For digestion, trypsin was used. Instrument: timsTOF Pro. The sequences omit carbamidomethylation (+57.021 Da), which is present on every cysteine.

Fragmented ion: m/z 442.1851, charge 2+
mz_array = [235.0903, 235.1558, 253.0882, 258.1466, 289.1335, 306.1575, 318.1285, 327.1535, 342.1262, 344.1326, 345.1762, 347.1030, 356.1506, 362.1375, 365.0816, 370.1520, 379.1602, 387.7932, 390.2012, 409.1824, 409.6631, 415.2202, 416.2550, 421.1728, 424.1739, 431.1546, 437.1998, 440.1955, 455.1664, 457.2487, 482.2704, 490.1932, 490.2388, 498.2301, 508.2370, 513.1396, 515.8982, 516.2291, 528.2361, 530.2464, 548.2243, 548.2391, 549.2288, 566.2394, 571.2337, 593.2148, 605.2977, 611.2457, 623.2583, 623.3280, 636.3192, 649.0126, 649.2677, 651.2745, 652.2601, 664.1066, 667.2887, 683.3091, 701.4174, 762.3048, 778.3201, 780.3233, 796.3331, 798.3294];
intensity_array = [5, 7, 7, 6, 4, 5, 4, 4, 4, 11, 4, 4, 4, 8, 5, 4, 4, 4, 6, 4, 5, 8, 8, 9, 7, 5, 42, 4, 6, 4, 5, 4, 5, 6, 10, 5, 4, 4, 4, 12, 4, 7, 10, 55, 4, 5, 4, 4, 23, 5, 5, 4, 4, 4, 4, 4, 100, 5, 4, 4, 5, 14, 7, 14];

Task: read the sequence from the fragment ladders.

The precursor at m/z 442.1851, charge 2+, has a neutral mass of 882.356 Da.

y ions read from the C-terminal end; the starting point is water plus a proton (19.018):
y2 306.1575: +287.1397 = a gap that may be M + R, or T + W (this step gives no order)
y3 437.1998: +131.0423 = M
y4 566.2394: +129.0396 = E
y5 667.2887: +101.0493 = T
y6 796.3331: +129.0444 = E
Intact peptide (MH+) less the final y ion: 87.03 = S

Putting the steps together: SETEM(287.1397 Da). This is not a full sequence.

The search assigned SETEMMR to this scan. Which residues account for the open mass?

287.1397 = MR (calculated 287.142)
The whole peptide comes to 882.358 Da, against 882.356 measured.

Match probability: 99%
What each peak is: 289.1335 is y2-NH3, 306.1575 is y2, 318.1285 is b3, 362.1375 is int TEM, 437.1998 is y3, 548.2391 is y4-H2O, 566.2394 is y4, 649.2677 is y5-H2O, 667.2887 is y5, 778.3201 is y6-H2O, 796.3331 is y6